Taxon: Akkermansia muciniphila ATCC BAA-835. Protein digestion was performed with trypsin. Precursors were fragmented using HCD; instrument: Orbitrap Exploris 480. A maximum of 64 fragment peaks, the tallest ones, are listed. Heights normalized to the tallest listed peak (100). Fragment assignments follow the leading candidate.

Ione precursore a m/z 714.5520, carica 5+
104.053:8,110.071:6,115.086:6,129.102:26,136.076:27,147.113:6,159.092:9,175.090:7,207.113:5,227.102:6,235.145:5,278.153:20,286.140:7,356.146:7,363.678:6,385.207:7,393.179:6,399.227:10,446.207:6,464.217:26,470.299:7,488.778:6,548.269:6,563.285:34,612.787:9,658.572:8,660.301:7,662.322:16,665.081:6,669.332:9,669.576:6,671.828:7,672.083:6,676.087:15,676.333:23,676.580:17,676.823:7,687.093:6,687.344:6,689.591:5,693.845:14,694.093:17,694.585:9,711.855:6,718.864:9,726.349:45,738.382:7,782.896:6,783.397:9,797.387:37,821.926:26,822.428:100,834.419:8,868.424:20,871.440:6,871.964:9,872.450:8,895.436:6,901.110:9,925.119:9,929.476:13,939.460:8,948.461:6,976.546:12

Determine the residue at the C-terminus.
K = lysine.

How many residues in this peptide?
It contains 32 residues.

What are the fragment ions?
104.053 -> immonium M | 110.071 -> immonium H | 129.102 -> y1-18 | 136.076 -> immonium Y | 147.113 -> y1 | 159.092 -> immonium W | 175.090 -> a2 | 227.102 -> internal PE | 278.153 -> y2 | 286.140 -> internal VAD | 356.146 -> internal PEE | 363.678 -> y6(2+) | 393.179 -> y3 | 446.207 -> b4 | 464.217 -> y4 | 548.269 -> b10(2+) | 563.285 -> y5 | 612.787 -> b11(2+) | 660.301 -> b6 | 662.322 -> b12(2+) | 718.864 -> b13(2+) | 726.349 -> y6 | 782.896 -> b14(2+) | 783.397 -> b14(2+) iso1 | 797.387 -> y7 | 834.419 -> b22(3+) | 868.424 -> y8 | 901.110 -> b24(3+) | 939.460 -> y9 | 948.461 -> b26(3+)

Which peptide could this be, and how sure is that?
#1 MAKDVDNALHEVIQTWGHKTPEEAAAYVADMK - very high, 99%

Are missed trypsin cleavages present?
2 missed, following K3 and K19.

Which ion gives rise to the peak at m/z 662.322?
m/z 662.322 is assigned as b12(2+), that is, the first 12 residues (MAKDVDNALHEV), charge 2+.

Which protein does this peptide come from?
assimilatory sulfite reductase (NADPH) (Amuc_0631, B2UPJ1), residues 335 to 366.

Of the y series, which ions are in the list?
y1, y2, y3, y4, y5, y6, y7, y8 and y9.